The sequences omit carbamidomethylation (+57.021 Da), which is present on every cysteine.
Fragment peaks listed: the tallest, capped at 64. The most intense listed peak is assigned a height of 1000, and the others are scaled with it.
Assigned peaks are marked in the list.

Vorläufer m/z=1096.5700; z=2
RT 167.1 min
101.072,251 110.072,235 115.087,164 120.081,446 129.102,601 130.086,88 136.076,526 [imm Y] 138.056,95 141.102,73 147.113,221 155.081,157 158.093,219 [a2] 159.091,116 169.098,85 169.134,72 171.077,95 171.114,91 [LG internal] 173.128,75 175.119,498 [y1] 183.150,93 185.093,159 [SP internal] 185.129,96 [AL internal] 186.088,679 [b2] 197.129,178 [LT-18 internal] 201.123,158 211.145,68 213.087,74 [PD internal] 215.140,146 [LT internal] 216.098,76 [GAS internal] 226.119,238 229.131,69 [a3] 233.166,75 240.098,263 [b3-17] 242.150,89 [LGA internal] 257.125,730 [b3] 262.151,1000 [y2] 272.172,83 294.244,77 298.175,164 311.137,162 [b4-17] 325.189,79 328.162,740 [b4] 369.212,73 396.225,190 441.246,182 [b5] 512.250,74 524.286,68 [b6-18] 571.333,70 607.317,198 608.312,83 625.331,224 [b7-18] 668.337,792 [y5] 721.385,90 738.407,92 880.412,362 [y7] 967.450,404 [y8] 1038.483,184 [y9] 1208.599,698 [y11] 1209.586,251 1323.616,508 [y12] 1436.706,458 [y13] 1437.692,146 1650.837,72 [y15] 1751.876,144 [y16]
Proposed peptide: NAAALTTLLDLGASPDYKDSR
Estimated confidence: 90%
Theoretical neutral mass: 2191.1121 Da | Precursor mass error: +6.1 ppm | Bonds covered: 14 of 20 | Protein: SH3 and multiple ankyrin repeat domains protein 3 (SHANK3, Q9BYB0) | Residues: 270-290 | Species: Homo sapiens | Measured neutral mass: 2191.125 Da | Residues whose order the peaks leave open: N1-A2, T7-L8, L11-G12, P15-D16, Y17-D19

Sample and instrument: Source organism: Homo sapiens. The sample: strain: primary human umbilical vein endothelial cells (HUVEC); material: cells; extract: nuclear protein fraction; treatment: untreated control; method: Q Exactive, data-dependent label-free. The digest was prepared with trypsin. Fragmentation type: HCD.